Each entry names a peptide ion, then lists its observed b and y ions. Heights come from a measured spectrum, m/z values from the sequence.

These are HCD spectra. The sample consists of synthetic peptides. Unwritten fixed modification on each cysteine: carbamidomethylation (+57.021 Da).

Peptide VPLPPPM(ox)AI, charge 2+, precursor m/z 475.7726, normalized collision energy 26
132.102|62 [y1+]
197.128|26 [b2+]
203.139|77 [y2+]
310.213|17 [b3+]
350.174|4 [y3+]
407.265|18 [b4+]
447.227|15 [y4+]
504.318|49 [b5+]
544.280|16 [y5+]
601.371|5 [b6+]
641.333|34 [y6+]
748.406|100 [b7+]
754.417|7 [y7+]
819.443|76 [b8+]

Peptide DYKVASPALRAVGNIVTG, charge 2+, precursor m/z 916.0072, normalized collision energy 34
177.087|24 [y2+]
276.155|6 [y3+]
279.098|16 [b2+]
389.239|2 [y4+]
407.193|36 [b3+]
506.261|100 [b4+]
560.304|2 [y6+]
577.298|36 [b5+]
586.825|2 [b11++]
636.359|5 [b12++]
664.330|18 [b6+]
664.870|5 [b13++]
721.891|27 [b14++]
730.409|1 [y8+]
776.962|3 [y16++]
778.433|14 [b15++]
827.967|6 [b16++]
858.494|3 [y17++]
878.491|2 [b17++]
886.510|5 [y9+]
945.504|1 [b9+]
999.595|3 [y10+]
1070.632|3 [y11+]
1101.605|2 [b10+]
1167.684|59 [y12+]
1172.642|2 [b11+]
1254.716|38 [y13+]
1271.711|4 [b12+]
1325.754|49 [y14+]
1424.822|9 [y15+]
1442.775|2 [b14+]

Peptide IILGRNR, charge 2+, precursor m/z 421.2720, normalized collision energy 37
175.119|100 [y1+]
227.175|42 [b2+]
289.162|10 [y2+]
308.188|38 [y5++]
364.730|53 [y6++]
502.284|11 [y4+]
615.369|58 [y5+]